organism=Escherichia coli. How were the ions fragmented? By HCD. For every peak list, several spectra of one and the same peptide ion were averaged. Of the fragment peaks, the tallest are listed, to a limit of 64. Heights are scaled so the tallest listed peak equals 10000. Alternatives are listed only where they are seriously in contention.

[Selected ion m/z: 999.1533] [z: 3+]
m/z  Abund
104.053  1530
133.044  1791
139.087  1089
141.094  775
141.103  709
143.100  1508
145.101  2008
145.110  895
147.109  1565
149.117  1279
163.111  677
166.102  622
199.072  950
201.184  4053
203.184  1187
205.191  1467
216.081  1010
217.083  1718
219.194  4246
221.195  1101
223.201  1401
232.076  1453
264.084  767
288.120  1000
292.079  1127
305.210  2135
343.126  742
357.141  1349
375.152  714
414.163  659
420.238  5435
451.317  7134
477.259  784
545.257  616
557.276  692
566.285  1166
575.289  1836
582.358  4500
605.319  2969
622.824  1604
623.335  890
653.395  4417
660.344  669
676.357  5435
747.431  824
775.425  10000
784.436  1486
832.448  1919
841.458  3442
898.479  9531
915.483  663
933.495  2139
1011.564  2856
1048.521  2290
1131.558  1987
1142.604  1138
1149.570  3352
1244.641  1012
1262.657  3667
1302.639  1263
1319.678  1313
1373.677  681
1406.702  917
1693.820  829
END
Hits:
- (+304.21)-N(+0.98)GQAVGTN(+0.98)TIGSSEAC(+57.02)MLGGMAMK(+304.21) (0.99)
PTMs: an iTRAQ 8-plex tag on the N-terminus, deamidation on N1, deamidation on N8, carbamidomethylation on C16 and an iTRAQ 8-plex tag on K24; Chemical formula: C108[13C]14H207N33[15N]2O43S4; Calculated mass: 2994.4380 Da; Explained intensity: 73%; Backbone bonds with an ion: 22 of 23; Stretches of unproven order: S13-E14
Labelled peaks: immonium M 104.05, immonium C(cam) 133.04, int. TN(+0.98)-H2O 199.07, int. TN(+0.98) 217.08, int. AC(+57.02) 232.08, int. C(+57.02)M-CO 264.08, int. SEA 288.12, int. C(+57.02)M 292.08, tag ion 305.21, int. GTN(+0.98)T 375.15, b1 420.24, y1 451.32, b2 477.26, y2 582.36, b3 605.32, y3 653.40, b4 676.36, a5 747.43, b5 775.43, y4 784.44, b6 832.45, y5 841.46, y6 898.48, b7-H2O 915.48, b7 933.50, y7 1011.56, b8 1048.52, b9-H2O 1131.56, y8 1142.60, b9 1149.57, b10-H2O 1244.64, b10 1262.66, y9 1302.64, b11 1319.68, y10 1373.68, b12 1406.70, b15 1693.82